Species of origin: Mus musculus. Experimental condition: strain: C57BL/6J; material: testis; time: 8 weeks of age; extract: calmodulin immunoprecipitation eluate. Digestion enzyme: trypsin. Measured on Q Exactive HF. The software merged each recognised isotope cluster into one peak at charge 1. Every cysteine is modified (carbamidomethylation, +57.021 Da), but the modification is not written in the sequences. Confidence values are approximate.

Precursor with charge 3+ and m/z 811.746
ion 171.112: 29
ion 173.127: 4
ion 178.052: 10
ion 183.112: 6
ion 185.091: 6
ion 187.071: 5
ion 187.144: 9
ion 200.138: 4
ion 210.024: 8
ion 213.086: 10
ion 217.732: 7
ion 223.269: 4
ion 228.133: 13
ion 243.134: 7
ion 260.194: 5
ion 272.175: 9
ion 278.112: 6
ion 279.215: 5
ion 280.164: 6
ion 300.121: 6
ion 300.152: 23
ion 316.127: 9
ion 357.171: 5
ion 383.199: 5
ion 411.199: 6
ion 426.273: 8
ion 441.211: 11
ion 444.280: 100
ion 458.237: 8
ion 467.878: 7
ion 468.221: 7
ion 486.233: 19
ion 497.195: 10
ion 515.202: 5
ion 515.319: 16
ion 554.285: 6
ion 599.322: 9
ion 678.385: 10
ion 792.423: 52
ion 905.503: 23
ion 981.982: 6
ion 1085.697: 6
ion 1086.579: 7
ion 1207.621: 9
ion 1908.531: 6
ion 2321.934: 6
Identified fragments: 260.194 -> y(2) +LK | 444.280 -> y(4) +PS | 171.112 -> b(2) +GL | 300.152 -> b(3) +E | 486.233 -> b(4) +W | 599.322 -> b(5) +I | 426.273 -> y(4)-H2O | 468.221 -> b(4)-H2O | 458.237 -> a(4)
Call: GLEWIGEINPNSSTINYTPSLK
ID confidence: probable
Theoretical neutral mass: 2432.2224 Da | Explained intensity: 38% | Bonds covered: 6 of 21 | From protein: IgM heavy chain VDJ region (X5J4P7) | Position in protein: 24-45 | Organism: Mus musculus | Precursor neutral mass: 2432.216 Da